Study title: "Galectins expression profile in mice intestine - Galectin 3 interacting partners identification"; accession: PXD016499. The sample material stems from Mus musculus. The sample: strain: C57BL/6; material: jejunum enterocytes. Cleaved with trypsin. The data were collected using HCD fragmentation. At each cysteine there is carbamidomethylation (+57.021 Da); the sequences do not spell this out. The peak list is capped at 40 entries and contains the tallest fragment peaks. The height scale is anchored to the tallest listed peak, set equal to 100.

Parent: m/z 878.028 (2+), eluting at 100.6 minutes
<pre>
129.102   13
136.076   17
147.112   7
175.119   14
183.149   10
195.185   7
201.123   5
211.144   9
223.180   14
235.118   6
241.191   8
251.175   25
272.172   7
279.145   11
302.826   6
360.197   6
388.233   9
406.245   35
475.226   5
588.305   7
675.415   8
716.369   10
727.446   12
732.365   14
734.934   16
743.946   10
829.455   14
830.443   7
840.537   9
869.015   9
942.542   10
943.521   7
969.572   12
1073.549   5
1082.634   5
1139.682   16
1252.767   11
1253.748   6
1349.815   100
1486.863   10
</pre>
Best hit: [Acetyl]-LLHPLGIELPLQTLR, 0.80
Marked peaks: 175.119 is y1, 183.149 is int(PL-CO), 211.144 is int(PL), 235.118 is int(HP), 241.191 is a2, 251.175 is b2-H2O, 388.233 is b3-H2O, 406.245 is b3, 675.415 is y12 2+, 727.446 is y6, 734.934 is y13-H2O 2+, 743.946 is y13 2+, 840.537 is y7, 869.015 is p-H2O 2+, 969.572 is y8, 1139.682 is y10, 1252.767 is y11, 1349.815 is y12, 1486.863 is y13